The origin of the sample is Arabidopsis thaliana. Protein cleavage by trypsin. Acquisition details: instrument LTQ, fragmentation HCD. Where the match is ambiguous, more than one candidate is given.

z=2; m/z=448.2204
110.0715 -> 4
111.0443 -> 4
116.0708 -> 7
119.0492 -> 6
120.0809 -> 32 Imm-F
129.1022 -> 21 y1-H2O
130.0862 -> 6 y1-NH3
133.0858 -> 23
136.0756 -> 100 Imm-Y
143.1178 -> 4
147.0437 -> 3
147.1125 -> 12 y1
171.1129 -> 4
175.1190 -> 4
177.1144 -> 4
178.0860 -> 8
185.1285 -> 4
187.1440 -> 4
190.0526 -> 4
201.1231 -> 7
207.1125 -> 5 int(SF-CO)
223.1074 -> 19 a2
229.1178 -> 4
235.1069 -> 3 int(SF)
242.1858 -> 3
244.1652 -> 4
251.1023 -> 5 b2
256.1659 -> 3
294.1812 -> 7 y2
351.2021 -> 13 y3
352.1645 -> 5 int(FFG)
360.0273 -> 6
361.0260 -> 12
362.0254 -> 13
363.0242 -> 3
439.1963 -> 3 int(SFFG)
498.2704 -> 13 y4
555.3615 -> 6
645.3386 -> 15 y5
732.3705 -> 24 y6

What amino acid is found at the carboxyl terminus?
Lysine (K).

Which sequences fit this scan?
YSFFGFK [very strong]

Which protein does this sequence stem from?
Very-long-chain (3R)-3-hydroxyacyl-CoA dehydratase PASTICCINO 2 (PAS2, Q8VZB2), residues 119 to 125; the same sequence is also encoded elsewhere (other genes: 3).

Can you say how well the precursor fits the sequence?
The expected m/z is 448.2211, making the error -1.5 ppm.